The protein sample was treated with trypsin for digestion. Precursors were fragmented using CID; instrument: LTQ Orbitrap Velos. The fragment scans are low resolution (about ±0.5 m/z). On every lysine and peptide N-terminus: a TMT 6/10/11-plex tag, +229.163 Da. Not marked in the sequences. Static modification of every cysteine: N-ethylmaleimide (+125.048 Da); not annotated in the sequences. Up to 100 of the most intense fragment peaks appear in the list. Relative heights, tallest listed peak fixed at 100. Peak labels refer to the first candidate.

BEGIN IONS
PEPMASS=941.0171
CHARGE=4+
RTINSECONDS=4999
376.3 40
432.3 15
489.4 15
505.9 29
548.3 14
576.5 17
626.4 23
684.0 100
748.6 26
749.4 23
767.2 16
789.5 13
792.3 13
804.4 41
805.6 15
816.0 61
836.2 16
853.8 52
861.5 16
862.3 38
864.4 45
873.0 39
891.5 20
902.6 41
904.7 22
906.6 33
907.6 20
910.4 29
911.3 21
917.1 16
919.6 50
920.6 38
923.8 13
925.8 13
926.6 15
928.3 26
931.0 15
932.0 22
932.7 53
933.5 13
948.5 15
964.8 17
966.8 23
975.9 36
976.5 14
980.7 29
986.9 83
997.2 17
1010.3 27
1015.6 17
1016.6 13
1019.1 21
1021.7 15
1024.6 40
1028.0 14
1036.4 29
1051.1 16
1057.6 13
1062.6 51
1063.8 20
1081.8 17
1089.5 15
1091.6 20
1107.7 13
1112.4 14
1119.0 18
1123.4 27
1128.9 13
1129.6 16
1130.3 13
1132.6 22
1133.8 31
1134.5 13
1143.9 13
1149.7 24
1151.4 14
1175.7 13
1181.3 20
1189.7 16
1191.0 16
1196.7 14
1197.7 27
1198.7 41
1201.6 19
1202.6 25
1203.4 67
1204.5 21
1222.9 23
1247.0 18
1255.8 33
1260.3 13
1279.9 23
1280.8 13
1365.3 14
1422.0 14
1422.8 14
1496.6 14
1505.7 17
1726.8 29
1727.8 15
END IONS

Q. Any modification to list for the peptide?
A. No, nothing to report.

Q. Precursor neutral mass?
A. Evaluating 4 × (m/z − 1.00728) gives 3760.039 Da.

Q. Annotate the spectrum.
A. 684.0 b7^2+, 986.9 b20^3+, 1203.4 y9, 816.0 b15^3+, 853.8 b16^3+, 1062.6 b22^3+, 919.6 y6, 804.4 y5, 376.3 y1, 975.9 y13^2+, 1255.8 y19^2+, 906.6 b12^2+, 1133.8 y17^2+, 505.9 b4^2+, 748.6 b8^2+, 1149.7 b14^2+, 626.4 b6^2+, 1279.9 b16^2+, 1204.5 y9 13C, 576.5 y3, 1129.6 y8-17 or b24^3+, 805.6 y5 13C, 489.4 y2, 432.3 b3^2+, 1422.0 b19^2+, 1365.3 b18^2+

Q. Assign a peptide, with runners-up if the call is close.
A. KFEFIQDESGGDKEFLGNLDNNSLK
Estimated confidence: confident

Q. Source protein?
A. Lactadherin (Mfge8, P21956), residues 246 to 270.

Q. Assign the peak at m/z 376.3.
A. Ion: y1. m/z: 376.3. Corresponds to the last residue (K), charge 1+.